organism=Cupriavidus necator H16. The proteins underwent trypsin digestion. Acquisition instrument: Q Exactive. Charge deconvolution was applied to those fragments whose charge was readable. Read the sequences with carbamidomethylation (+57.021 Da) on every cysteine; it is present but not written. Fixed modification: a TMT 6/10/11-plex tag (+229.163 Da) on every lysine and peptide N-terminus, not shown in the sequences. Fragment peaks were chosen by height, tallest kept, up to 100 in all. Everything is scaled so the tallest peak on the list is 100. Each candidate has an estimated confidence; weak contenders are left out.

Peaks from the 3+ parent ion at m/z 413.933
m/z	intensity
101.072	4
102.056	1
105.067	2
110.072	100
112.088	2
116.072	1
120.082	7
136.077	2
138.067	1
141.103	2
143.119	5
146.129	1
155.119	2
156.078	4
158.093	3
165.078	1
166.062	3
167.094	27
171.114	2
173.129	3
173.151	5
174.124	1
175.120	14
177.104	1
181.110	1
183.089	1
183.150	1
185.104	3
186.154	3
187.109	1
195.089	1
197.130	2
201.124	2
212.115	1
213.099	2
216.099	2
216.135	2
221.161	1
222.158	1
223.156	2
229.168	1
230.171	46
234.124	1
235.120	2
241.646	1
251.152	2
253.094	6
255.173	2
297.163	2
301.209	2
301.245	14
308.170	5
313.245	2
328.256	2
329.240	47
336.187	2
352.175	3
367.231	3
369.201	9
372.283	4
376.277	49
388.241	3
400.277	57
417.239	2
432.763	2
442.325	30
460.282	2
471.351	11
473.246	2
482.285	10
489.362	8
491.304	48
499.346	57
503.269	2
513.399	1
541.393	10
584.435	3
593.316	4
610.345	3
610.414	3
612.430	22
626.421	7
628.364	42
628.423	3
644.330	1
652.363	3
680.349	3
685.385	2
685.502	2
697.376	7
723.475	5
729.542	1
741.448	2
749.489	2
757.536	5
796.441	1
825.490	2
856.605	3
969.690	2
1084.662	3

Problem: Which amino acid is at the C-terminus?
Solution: K, lysine.

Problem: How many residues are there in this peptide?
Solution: Its length is 7 residues.

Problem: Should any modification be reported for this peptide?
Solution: No, nothing to report.

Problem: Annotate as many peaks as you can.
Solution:
- y1+ +K, 376.277
- y2+ +D, 491.304
- y3+ +H, 628.364
- y4+ +L, 741.448
- b1+ +V, 329.240
- b2+ +A, 400.277
- b3+ +V, 499.346
- b4+ +L, 612.430
- b5+ +H, 749.489
- b6++ +D, 432.763
- a1+, 301.245
- a2+, 372.283
- a3+, 471.351
- a4+, 584.435
- int. AV-CO, 143.119
- int. AV, 171.114
- int. LH-CO, 223.156
- int. LH, 251.152
- int. HD, 253.094
- Imm-H, 110.072
- cleaved tag, 230.171

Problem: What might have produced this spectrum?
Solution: VAVLHDK
Confidence: 99%
Not ruled out: none

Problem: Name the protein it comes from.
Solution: ABC-type transporter, periplasmic component: HAAT family (livK1, Q0K8G3), residues 166 to 172.

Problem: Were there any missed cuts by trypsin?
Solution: None present.

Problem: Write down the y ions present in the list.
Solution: y1, y2, y3 and y4.